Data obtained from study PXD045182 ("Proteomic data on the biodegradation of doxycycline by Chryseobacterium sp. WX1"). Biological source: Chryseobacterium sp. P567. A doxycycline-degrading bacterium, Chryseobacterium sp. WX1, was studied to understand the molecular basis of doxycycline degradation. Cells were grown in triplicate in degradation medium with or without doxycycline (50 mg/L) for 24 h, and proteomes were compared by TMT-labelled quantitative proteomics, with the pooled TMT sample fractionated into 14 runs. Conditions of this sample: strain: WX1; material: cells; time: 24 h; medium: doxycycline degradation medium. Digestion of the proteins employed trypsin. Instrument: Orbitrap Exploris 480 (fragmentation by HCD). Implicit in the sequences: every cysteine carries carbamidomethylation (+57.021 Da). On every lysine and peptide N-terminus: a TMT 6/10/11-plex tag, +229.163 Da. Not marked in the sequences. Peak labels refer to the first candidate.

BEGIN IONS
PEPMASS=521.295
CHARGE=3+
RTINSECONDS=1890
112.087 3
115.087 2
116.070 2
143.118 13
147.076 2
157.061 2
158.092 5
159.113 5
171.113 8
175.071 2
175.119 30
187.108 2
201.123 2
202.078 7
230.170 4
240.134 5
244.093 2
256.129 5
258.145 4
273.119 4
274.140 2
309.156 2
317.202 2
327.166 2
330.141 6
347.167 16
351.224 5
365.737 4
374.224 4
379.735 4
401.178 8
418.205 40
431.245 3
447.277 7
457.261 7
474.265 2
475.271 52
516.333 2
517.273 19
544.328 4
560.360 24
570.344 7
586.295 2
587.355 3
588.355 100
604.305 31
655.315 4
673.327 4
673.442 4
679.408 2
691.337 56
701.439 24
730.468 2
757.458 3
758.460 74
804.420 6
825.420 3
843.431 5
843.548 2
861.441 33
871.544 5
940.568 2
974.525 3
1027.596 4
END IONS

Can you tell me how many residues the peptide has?
Residues: 14.

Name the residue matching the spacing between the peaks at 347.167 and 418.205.
The peaks are 71.038 apart, matching alanine (A) with residue mass 71.037.

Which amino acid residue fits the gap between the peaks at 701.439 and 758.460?
Gap 57.021: glycine (G), residue mass 57.021.

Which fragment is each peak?
y1 +R (175.119) | y3 +GD (347.167) | y4 +A (418.205) | y5 +V (517.273) | y6 +S (604.305) | y7 +S (691.337) | y8 +L (804.420) | y9 +G (861.441) | y10 +I (974.525) | b1 +S (317.202) | b2 +G (374.224) | b3 +T (475.271) | b4 +I (588.355) | b5 +I (701.439) | b6 +G (758.460) | b7 +L (871.544) | y1-NH3 (158.092) | y2-NH3 (273.119) | y3-NH3 (330.141) | y4-NH3 (401.178) | y6-H2O (586.295) | y7-H2O (673.327) | y9-H2O (843.431) | b3-H2O (457.261) | b4-H2O (570.344) | b8-H2O (940.568) | b9-H2O (1027.596) | a3 (447.277) | a4 (560.360) | a5 (673.442) | a6 (730.468) | a7 (843.548) | internal IG-CO (143.118) | internal SS-CO (147.076) | internal SS-H2O (157.061) | internal SV-CO (159.113) | internal IG (171.113) | internal SS (175.071) | internal SV (187.108) | internal LS (201.123) | internal GLS-H2O (240.134) | internal AGD (244.093) | internal SSV-H2O (256.129) | internal GLS (258.145) | internal SSV (274.140) | immonium R-NH3 (112.087) | tag ion (230.170)

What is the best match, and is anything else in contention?
SGTIIGLSSVAGDR 99%

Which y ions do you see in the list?
y1, y3, y4, y5, y6, y7, y8, y9 and y10.